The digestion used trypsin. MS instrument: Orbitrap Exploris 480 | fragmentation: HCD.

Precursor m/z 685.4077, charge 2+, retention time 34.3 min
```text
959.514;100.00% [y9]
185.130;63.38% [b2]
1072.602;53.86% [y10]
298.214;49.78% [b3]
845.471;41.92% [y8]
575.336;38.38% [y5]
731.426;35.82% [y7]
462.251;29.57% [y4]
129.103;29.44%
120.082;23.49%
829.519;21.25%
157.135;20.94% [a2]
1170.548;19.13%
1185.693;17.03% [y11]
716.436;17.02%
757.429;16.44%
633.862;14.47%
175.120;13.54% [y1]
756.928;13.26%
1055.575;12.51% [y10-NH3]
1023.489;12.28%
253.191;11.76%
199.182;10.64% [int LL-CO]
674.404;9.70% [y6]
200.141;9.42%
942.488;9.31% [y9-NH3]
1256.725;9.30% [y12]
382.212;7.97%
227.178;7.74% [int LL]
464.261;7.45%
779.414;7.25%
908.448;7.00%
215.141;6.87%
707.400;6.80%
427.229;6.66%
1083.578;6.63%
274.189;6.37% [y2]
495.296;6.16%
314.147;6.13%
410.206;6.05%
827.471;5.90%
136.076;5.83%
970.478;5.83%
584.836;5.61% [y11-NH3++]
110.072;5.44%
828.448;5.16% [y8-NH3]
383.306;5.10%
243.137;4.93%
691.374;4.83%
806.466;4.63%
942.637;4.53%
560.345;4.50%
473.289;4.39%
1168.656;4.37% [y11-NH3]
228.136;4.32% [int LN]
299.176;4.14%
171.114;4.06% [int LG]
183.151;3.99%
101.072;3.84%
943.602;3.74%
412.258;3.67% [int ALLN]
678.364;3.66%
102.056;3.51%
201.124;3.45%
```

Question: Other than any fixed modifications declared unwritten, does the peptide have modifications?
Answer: No, there is none to report.

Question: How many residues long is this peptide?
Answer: 13 amino acid residues.

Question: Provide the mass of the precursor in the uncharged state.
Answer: Neutral mass: 1368.801 Da; formula: (m/z − 1.00728) × 2.

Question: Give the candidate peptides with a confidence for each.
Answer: IALLNNGVLGMVR, 99%
Likely interfering peptide: AKFDETVDAAFR/2 at m/z 685.35, with b2 200.141, y4 464.261, y6 678.364, y7 779.414, y8 908.448, y10 1170.548